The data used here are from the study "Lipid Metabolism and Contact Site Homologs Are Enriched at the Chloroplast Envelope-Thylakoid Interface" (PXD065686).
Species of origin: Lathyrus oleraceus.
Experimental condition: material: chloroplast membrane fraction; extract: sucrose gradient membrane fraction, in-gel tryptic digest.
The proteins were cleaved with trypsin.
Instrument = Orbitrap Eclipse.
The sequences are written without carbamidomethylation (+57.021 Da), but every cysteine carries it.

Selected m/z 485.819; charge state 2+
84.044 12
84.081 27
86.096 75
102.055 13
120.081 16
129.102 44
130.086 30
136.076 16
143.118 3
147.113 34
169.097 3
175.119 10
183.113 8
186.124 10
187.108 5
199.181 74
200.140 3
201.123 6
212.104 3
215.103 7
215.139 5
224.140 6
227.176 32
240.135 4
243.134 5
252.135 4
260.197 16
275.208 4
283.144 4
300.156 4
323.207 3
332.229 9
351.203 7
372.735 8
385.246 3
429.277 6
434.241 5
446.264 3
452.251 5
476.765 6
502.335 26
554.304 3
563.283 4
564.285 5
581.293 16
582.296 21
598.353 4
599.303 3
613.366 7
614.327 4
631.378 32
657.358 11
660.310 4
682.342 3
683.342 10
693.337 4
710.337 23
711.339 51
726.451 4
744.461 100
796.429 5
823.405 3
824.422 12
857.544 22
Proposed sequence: LLLEGLGKK [0.99]
Molecular formula: C45H83N11O12
Monoisotopic mass: 969.6223 Da
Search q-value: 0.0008
Protein match: Uncharacterized protein (KIW84_020886, A0A9D5B382)
Organism: Pisum sativum
Precursor neutral mass: 969.623 Da
Annotated peaks: 147.113 is y1 +K; 275.208 is y2 +K; 332.229 is y3 +G; 502.335 is y5 +GL; 631.378 is y6 +E; 744.461 is y7 +L; 372.735 is y7^2; 857.544 is y8 +L; 429.277 is y8^2; 227.176 is b2 +LL; 129.102 is y1-H2O; 130.086 is y1-NH3; 613.366 is y6-H2O; 726.451 is y7-H2O; 199.181 is a2; 186.124 is GK internal; 215.139 is LE-CO internal; 243.134 is LE internal; 300.156 is LEG internal; 84.044 is Imm-E-H2O; 84.081 is Imm-K-NH3; 86.096 is Imm-L/I; 102.055 is Imm-E